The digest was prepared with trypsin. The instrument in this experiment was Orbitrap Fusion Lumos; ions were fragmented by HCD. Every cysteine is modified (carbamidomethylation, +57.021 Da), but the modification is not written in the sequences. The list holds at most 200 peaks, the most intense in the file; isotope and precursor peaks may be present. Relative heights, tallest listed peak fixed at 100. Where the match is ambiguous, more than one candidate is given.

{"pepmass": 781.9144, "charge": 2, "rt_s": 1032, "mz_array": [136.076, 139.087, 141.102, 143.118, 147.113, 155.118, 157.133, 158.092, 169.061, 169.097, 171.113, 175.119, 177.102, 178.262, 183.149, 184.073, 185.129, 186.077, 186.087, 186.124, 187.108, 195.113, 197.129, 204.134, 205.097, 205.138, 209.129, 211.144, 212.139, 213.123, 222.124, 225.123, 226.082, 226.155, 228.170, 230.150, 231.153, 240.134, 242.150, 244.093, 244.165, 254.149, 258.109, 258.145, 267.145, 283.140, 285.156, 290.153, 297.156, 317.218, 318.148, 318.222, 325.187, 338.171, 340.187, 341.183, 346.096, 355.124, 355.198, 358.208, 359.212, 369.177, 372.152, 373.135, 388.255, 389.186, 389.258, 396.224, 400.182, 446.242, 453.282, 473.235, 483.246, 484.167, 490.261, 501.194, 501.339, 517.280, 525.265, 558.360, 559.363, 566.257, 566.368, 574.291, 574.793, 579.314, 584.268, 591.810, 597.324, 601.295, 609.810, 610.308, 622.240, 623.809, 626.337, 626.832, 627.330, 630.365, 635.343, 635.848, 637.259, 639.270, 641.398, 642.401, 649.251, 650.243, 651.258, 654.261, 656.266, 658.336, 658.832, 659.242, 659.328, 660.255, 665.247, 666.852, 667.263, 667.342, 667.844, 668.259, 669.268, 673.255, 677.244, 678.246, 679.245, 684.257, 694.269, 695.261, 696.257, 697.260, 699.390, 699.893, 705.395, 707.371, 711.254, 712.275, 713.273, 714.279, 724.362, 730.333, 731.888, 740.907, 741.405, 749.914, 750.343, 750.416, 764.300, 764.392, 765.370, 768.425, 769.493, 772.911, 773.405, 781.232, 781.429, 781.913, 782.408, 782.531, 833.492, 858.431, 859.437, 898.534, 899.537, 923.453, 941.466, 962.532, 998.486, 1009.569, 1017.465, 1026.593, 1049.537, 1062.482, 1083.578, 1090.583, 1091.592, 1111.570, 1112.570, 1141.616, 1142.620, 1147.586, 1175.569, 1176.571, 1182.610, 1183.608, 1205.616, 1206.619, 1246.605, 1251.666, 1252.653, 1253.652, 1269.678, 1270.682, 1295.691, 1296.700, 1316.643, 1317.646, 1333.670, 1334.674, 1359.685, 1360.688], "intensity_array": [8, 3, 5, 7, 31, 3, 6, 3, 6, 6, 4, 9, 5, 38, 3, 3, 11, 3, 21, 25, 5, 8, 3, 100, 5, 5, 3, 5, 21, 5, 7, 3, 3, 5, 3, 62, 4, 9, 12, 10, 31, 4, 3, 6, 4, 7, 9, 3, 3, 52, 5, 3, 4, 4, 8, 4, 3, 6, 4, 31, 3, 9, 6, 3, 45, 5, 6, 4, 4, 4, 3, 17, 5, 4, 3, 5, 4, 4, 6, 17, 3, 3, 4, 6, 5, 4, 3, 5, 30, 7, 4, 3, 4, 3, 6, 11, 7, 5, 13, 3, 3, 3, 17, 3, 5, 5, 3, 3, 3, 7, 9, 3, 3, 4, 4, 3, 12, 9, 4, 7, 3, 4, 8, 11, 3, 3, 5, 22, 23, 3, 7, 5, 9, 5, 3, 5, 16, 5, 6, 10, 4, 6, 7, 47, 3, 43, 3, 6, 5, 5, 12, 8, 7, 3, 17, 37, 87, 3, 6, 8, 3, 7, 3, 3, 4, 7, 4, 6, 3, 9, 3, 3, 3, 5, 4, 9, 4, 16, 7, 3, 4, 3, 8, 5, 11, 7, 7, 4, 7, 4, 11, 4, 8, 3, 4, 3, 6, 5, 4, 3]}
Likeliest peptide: TKQDQEKM[+15.9949]GIALGK
Reliability: 99%
Other candidates: none found
Modified residues: oxidation on M8; Molecular formula: C65H115N19O23S; Cleavages seen: 12 of 13; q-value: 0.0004; Neutral mass: 1561.814 Da; Order not fixed by the main ion series: T1-K2
Fragment matches: 147.113 (y1), 204.134 (y2), 317.218 (y3), 388.255 (y4), 501.339 (y5), 558.360 (y6), 705.395 (y7), 833.492 (y8), 962.532 (y9), 1090.583 (y10), 1205.616 (y11), 1333.670 (y12), 667.342 (y12²⁺), 230.150 (b2), 358.208 (b3), 473.235 (b4), 601.295 (b5), 730.333 (b6), 858.431 (b7), 1062.482 (b9), 1175.569 (b10), 1246.605 (b11), 623.809 (b11²⁺), 1359.685 (b12), 186.124 (y2-H2O), 187.108 (y2-NH3), 641.398 (y7-CH4SO), 769.493 (y8-CH4SO), 898.534 (y9-CH4SO), 1026.593 (y10-CH4SO), 1141.616 (y11-CH4SO), 1269.678 (y12-CH4SO), 1316.643 (y12-NH3), 635.343 (y12-CH4SO²⁺), 658.336 (y12-H2O²⁺), 658.832 (y12-NH3²⁺), 212.139 (b2-H2O), 213.123 (b2-NH3), 341.183 (b3-NH3), 584.268 (b5-NH3), 941.466 (b8-CH4SO), 998.486 (b9-CH4SO), 1111.570 (b10-CH4SO), 1182.610 (b11-CH4SO), 1295.691 (b12-CH4SO), 749.914 (prec-CH4SO²⁺), 772.911 (prec-H2O²⁺), 781.913 (prec²⁺), 143.118 (GI-CO internal), 157.133 (IA-CO internal), 171.113 (GI internal), 185.129 (IA internal), 240.134 (EK-H2O internal), 242.150 (GIA internal), 244.093 (QD internal), 258.109 (QE internal), 258.145 (EK internal), 318.148 (M[+15.9949]GI internal), 355.124 (DQE-H2O internal), 372.152 (QDQ internal), 373.135 (DQE internal), 389.186 (M[+15.9949]GIA internal), 446.242 (KM[+15.9949]GI internal), 501.194 (QDQE internal), 205.138 (y2 M+1), 231.153 (b2 M+1), 318.222 (y3 M+1), 359.212 (b3 M+1), 389.258 (y4 M+1), 559.363 (y6 M+1), 635.848 (y12-CH4SO²⁺ M+1), 642.401 (y7-CH4SO M+1), 659.328 (y12-NH3²⁺ M+1), 667.844 (y12²⁺ M+1), 750.416 (prec-CH4SO²⁺ M+1), 859.437 (b7 M+1), 899.537 (y9-CH4SO M+1), 1091.592 (y10 M+1), 1112.570 (b10-CH4SO M+1), 1142.620 (y11-CH4SO M+1), 1176.571 (b10 M+1), 1183.608 (b11-CH4SO M+1), 1206.619 (y11 M+1), 1270.682 (y12-CH4SO M+1), 1296.700 (b12-CH4SO M+1), 1317.646 (y12-NH3 M+1), 1334.674 (y12 M+1), 1360.688 (b12 M+1)